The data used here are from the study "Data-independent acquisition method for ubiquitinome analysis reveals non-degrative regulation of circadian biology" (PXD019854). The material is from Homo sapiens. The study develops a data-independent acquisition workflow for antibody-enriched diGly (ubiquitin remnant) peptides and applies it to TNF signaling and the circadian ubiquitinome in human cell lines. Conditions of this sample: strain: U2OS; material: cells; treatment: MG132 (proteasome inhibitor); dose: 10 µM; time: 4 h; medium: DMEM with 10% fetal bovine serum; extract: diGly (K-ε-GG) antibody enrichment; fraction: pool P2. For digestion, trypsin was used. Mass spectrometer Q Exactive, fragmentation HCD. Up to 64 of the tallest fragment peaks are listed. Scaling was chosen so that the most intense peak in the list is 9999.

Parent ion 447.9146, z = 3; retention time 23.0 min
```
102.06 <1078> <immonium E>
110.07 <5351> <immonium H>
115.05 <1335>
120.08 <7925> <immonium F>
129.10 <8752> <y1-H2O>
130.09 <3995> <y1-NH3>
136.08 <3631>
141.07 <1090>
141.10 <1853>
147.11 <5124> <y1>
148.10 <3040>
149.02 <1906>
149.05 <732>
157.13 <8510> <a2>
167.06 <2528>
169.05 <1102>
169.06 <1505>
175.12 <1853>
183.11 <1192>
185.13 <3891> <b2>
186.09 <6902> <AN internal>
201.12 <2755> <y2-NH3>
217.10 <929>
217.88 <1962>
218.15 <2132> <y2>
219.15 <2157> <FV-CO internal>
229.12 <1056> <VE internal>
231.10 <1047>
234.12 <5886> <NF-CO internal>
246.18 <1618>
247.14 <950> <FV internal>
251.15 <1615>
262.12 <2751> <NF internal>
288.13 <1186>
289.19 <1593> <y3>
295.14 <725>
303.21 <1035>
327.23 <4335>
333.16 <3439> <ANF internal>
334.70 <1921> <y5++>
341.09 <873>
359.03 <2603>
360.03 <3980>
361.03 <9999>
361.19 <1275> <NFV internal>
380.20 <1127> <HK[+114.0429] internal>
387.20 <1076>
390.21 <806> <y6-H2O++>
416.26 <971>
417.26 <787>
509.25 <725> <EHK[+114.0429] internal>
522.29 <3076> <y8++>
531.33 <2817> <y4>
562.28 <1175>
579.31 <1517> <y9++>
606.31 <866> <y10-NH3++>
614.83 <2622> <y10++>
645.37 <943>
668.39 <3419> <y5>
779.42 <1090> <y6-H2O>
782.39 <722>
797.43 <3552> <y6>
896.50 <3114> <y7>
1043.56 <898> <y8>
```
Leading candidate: IANFVEHK[+114.0429]AAK [0.99]
Mods: a diglycine remnant of ubiquitin on K8 | Formula: C60H96N18O17 | Matched intensity: 63% | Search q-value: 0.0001 | Precursor neutral mass: 1340.722 Da | Order not fixed by the main ion series: none